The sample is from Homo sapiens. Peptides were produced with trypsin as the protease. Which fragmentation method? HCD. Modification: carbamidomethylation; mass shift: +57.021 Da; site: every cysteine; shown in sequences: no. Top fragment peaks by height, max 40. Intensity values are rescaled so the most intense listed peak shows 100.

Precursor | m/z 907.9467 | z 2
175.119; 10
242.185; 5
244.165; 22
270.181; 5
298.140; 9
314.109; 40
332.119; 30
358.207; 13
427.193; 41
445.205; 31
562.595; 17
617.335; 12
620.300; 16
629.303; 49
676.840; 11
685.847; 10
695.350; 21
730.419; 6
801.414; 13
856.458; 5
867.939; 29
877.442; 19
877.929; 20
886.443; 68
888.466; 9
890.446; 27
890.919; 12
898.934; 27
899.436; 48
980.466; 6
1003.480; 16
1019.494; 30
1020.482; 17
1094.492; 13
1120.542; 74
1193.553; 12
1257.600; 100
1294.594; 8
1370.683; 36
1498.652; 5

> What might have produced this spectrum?
(+43.01)-SNSLIHTECLSQVQR
Assignment confidence: 99%

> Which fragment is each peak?
y10 at 1257.600, y9 at 1120.542, y10++ at 629.303, parent-NH3++ at 899.436, b4-H2O at 427.193, b3-H2O at 314.109, y11 at 1370.683, b4 at 445.205, b3 at 332.119, y8 at 1019.494, parent-H2O++ at 898.934, y7 at 890.446, b6 at 695.350, y10-H2O++ at 620.300, y5 at 617.335, y11-H2O++ at 676.840, y1 at 175.119, y11++ at 685.847, y6 at 730.419

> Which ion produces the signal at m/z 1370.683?
m/z: 1370.683 | Ion: y11 | Description: the last 11 residues (IHTECLSQVQR), charge 1+

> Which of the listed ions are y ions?
y1, y5, y6, y7, y8, y9, y10 and y11.